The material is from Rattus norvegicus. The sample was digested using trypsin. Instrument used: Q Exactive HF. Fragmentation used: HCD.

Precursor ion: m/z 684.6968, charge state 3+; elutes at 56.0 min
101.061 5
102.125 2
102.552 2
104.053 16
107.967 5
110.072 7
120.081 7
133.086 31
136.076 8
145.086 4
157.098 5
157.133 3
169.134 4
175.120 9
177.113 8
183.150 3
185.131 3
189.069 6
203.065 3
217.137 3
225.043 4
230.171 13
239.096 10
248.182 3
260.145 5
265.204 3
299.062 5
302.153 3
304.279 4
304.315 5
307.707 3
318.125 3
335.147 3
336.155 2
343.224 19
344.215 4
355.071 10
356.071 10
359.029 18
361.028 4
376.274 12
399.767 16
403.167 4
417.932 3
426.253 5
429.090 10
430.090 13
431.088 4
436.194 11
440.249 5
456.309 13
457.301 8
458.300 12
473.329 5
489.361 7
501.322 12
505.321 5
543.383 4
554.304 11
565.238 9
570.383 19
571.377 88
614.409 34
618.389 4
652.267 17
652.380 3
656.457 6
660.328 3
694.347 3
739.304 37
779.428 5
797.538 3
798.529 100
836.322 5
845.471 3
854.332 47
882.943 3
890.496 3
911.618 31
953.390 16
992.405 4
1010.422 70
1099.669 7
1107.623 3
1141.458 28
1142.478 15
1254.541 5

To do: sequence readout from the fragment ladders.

Given a precursor m/z of 684.6968 and a charge of 3+, the neutral mass equals 2051.069 Da.

Reading the y ions from the C-terminus, with water plus a proton (19.018) as the start:
y1 175.120: +156.102 = R
y2 335.147: +160.027 = C(+57.02)
y3 436.194: +101.047 = T
y4 565.238: +129.044 = E
y5 652.267: +87.029 = S
y6 739.304: +87.037 = S
y7 854.332: +115.028 = D
y8 953.390: +99.058 = V
y9 1010.422: +57.032 = G
y10 1141.458: +131.036 = M
y11 1254.541: +113.083 = L/I
Taking the last y ion from MH+ leaves 797.53 = unidentified residues

Stepping through the b ions from the N-terminus, beginning from a proton (1.007):
b ion 501.322: +500.315 = unidentified residues
b ion 614.409: +113.087 = L/I
b ion 798.529: +184.120 = possibly A + L/I
b ion 911.618: +113.089 = L/I
b ion 1099.669: +188.051 = possibly G + M

So far the sequence reads <500.315>L<184.120>LMGVDSSETC(+57.02)R, with masses in place of the unread parts. L is written for L/I.

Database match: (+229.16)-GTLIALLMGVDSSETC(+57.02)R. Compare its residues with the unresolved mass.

(+229.16)-GTL weighs 500.316, for the gap of 500.315.
AL weighs 184.121, for the gap of 184.120.
Peptide mass: 2051.059 Da (calculated).

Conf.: 0.99
Fragment matches: 175.120 (y1+) | 335.147 (y2+) | 436.194 (y3+) | 565.238 (y4+) | 652.267 (y5+) | 739.304 (y6+) | 854.332 (y7+) | 953.390 (y8+) | 1010.422 (y9+) | 1141.458 (y10+) | 1254.541 (y11+) | 501.322 (b3+) | 614.409 (b4+) | 798.529 (b6+) | 911.618 (b7+) | 1099.669 (b9+) | 318.125 (y2-NH3+) | 836.322 (y7-H2O+) | 992.405 (y9-H2O+) | 473.329 (a3+) | 157.098 (internal GV) | 189.069 (internal MG) | 203.065 (internal DS) | 302.153 (internal LMG) | 403.167 (internal MGVD) | 104.053 (imm M) | 230.171 (tag ion)